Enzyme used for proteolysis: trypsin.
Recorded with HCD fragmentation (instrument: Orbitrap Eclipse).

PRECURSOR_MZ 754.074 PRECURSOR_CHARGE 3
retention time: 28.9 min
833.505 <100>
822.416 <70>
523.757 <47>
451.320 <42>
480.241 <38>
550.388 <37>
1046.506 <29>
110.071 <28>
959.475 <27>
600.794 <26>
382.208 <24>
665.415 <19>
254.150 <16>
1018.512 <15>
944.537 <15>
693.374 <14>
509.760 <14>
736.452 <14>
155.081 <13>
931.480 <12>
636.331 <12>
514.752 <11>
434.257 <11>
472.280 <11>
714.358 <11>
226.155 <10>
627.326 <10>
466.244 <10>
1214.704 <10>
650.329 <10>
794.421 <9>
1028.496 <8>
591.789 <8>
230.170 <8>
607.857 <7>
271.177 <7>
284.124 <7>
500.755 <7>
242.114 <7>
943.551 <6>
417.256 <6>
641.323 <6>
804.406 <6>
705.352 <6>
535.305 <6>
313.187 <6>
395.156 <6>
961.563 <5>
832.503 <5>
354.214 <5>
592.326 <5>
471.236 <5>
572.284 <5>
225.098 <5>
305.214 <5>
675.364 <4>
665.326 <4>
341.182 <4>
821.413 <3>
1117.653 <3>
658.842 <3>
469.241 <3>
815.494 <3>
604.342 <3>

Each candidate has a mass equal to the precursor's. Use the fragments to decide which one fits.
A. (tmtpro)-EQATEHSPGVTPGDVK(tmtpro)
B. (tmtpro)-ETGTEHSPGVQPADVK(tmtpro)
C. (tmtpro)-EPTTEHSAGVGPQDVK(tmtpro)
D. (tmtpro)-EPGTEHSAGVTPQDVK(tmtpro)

B

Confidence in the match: almost certain
Fragment assignments: {"immonium H": 110.071, "internal PG": 155.081, "internal HS": 225.098, "internal SPG": 242.114, "internal PGV": 254.150, "internal PAD": 284.124, "tag ion": 305.214, "internal SPGV": 341.182, "internal PGVQ": 382.208, "y5(2+)": 417.256, "b1": 434.257, "y1": 451.320, "b6-H2O(2+)": 471.236, "y6-H2O(2+)": 472.280, "b6(2+)": 480.241, "b7-H2O(2+)": 514.752, "b7(2+)": 523.757, "b2": 535.305, "y2": 550.388, "b8(2+)": 572.284, "b9-H2O(2+)": 591.789, "b3": 592.326, "b9(2+)": 600.794, "y9(2+)": 607.857, "b10-H2O(2+)": 641.323, "b10(2+)": 650.329, "y3": 665.415, "b4-H2O": 675.364, "b4": 693.374, "b11-H2O(2+)": 705.352, "b11(2+)": 714.358, "y4": 736.452, "a5": 794.421, "b5-H2O": 804.406, "y5-H2O": 815.494, "b5": 822.416, "y5": 833.505, "a6": 931.480, "y6-H2O": 943.551, "y6-NH3": 944.537, "b6": 959.475, "y6": 961.563, "a7": 1018.512, "b7-H2O": 1028.496, "b7": 1046.506, "y8": 1117.653, "y9": 1214.704}